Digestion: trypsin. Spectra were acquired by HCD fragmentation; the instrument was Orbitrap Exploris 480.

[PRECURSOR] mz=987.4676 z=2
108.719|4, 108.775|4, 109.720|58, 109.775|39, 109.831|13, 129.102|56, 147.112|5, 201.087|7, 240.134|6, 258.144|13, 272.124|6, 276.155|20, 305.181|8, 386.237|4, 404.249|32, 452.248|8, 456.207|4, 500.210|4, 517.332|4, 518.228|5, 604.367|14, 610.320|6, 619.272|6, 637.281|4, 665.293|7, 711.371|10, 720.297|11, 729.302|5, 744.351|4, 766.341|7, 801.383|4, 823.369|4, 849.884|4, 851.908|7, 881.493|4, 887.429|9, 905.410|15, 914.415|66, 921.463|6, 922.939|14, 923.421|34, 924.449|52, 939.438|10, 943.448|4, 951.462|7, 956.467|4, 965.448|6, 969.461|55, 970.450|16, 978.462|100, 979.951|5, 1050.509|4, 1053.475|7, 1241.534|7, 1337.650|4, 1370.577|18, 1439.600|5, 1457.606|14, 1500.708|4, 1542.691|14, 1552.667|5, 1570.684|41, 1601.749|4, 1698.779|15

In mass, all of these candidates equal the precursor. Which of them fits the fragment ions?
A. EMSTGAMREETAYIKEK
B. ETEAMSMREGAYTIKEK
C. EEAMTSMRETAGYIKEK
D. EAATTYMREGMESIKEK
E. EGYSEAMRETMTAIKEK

D fits best. The b and y ion matches total 11 for A, 11 for B, 12 for C, 26 for D and 11 for E.

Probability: 0.99
Ion assignments:
| m/z | ion |
|---|---|
| 129.102 | y1-H2O |
| 147.112 | y1 |
| 201.087 | b2 |
| 258.144 | y2-H2O |
| 272.124 | b3 |
| 276.155 | y2 |
| 386.237 | y3-H2O |
| 404.249 | y3 |
| 456.207 | b5-H2O |
| 517.332 | y4 |
| 518.228 | b9-H2O 2+ |
| 604.367 | y5 |
| 619.272 | b6-H2O |
| 637.281 | b6 |
| 720.297 | b13-H2O 2+ |
| 729.302 | b13 2+ |
| 801.383 | y13 2+ |
| 849.884 | b15 2+ |
| 851.908 | y14 2+ |
| 887.429 | y15 2+ |
| 905.410 | b16-H2O 2+ |
| 914.415 | b16 2+ |
| 921.463 | y8 |
| 922.939 | y16 2+ |
| 978.462 | p-H2O 2+ |
| 1050.509 | y9 |
| 1053.475 | b9 |
| 1241.534 | b11 |
| 1337.650 | y11 |
| 1370.577 | b12 |
| 1439.600 | b13-H2O |
| 1457.606 | b13 |
| 1500.708 | y12 |
| 1542.691 | a14 |
| 1552.667 | b14-H2O |
| 1570.684 | b14 |
| 1601.749 | y13 |
| 1698.779 | b15 |